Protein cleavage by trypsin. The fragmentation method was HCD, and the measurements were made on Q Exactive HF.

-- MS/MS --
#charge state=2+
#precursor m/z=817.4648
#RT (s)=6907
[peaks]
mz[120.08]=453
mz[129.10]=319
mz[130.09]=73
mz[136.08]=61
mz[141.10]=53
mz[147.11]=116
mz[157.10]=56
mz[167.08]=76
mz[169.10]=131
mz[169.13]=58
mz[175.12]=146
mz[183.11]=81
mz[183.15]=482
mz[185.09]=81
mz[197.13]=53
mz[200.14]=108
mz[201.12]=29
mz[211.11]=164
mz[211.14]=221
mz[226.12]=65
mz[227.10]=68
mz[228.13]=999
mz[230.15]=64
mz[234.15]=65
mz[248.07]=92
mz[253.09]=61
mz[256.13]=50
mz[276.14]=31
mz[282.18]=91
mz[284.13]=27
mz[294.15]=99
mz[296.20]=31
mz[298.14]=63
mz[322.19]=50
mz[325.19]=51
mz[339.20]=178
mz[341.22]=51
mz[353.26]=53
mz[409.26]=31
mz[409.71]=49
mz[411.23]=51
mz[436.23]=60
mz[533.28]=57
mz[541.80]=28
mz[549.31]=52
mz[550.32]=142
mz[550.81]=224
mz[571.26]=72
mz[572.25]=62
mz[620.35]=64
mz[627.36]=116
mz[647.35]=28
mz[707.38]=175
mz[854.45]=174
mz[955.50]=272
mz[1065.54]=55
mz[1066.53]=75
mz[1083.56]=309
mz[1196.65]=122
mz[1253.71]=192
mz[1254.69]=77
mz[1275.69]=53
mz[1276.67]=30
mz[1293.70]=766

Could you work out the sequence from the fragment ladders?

The precursor has m/z 817.4648 and charge 2+, which gives a neutral mass of 1632.915 Da.

y series (read from the C-terminus; start 19.018, water plus a proton):
y1 175.12: +156.10 = R
y2 322.19: +147.07 = F
y3 436.23: +114.04 = N
y4 549.31: +113.08 = L/I
y5 620.35: +71.04 = A
y6 707.38: +87.03 = S
y7 854.45: +147.07 = F
y8 955.50: +101.05 = T
y9 1083.56: +128.06 = Q
y10 1196.65: +113.09 = L/I
y11 1293.70: +97.05 = P
MH+ minus the last y ion: 340.22 = an unassigned stretch

For the b series, read from the N-terminus and start from a proton (1.007):
b2 228.13: +227.12 = a gap that may be A + R, or L/I + N, or Q + V (this step gives no order)
b3 341.22: +113.09 = L/I

Reading, N- to C-terminus: <gap 227.12>LPLQTFSALNFR (unresolved stretches are given as masses). Read L as L or I.

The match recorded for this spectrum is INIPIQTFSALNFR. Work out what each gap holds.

IN weighs 227.127, for the gap of 227.12.
The peptide's calculated mass is 1632.899 Da.

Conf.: 0.99
Assignments:
120.08,imm F
175.12,y1
183.15,int IP-CO
200.14,a2
211.11,b2-NH3
211.14,int IP
228.13,b2
322.19,y2
325.19,int NIP
339.20,int PIQ
341.22,b3
436.23,y3
533.28,y9-H2O++
549.31,y4
620.35,y5
647.35,y11++
707.38,y6
854.45,y7
955.50,y8
1065.54,y9-H2O
1066.53,y9-NH3
1083.56,y9
1196.65,y10
1275.69,y11-H2O
1276.67,y11-NH3
1293.70,y11